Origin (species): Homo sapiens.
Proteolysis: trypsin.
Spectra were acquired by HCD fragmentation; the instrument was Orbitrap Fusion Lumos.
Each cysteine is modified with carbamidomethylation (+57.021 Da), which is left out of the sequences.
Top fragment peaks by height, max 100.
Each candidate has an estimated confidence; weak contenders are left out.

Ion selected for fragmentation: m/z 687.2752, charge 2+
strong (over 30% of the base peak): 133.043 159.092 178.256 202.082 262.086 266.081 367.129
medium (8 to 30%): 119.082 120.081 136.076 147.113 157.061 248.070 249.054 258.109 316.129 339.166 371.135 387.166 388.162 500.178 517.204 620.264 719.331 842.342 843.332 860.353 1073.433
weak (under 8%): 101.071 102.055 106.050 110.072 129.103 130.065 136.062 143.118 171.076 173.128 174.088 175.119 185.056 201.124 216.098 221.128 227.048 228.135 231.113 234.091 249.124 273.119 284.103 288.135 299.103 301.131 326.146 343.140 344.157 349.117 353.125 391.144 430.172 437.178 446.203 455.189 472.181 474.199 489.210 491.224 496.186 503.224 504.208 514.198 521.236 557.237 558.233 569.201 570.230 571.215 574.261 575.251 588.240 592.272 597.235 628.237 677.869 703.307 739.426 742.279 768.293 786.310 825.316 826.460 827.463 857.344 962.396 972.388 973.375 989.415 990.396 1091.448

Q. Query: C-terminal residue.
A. S, serine.

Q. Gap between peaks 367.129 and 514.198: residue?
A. Taking the difference yields 147.069, in agreement with phenylalanine (F), residue mass 147.068.

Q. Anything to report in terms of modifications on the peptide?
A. Negative.

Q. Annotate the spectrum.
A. y1 +S = 106.050 | y2 +C = 266.081 | y3 +T = 367.129 | y4 +F = 514.198 | y7 +GNT = 786.310 | y8 +A = 857.344 | b2 +SN = 202.082 | b3 +W = 388.162 | b4 +E = 517.204 | b5 +A = 588.240 | b8 +GNT = 860.353 | y2-H2O = 248.070 | y3-H2O = 349.117 | y4-H2O = 496.186 | y5-H2O = 597.235 | y7-H2O = 768.293 | b2-NH3 = 185.056 | b3-NH3 = 371.135 | b4-NH3 = 500.178 | b5-H2O = 570.230 | b5-NH3 = 571.215 | b6-NH3 = 628.237 | b7-NH3 = 742.279 | b8-H2O = 842.342 | b8-NH3 = 843.332 | b9-H2O = 989.415 | b9-NH3 = 990.396 | b10-NH3 = 1091.448 | a2 = 174.088 | a4 = 489.210 | internal NT = 216.098 | internal TF-CO = 221.128 | internal TF-H2O = 231.113 | internal TC-CO = 234.091 | internal TF = 249.124 | internal EAG = 258.109 | internal TC = 262.086 | internal GNT = 273.119 | internal WE-CO = 288.135 | internal NW = 301.131 | internal WE = 316.129 | internal AGNT = 344.157 | internal WEA = 387.166 | internal NWE = 430.172 | imm E = 102.055 | imm F = 120.081 | imm C(cam) = 133.043 | imm W = 159.092

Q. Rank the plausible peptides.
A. SNWEAGNTFTCS
Confidence: secure, 99%

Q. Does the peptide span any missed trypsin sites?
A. Zero.

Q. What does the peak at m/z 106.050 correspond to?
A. The peak at m/z 106.050 comes from y1, that is, the last residue (S), charge 1+.

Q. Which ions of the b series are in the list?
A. b2, b3, b4, b5 and b8.

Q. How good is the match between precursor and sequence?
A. The error is +0.3 ppm, given a calculated m/z of 687.2750.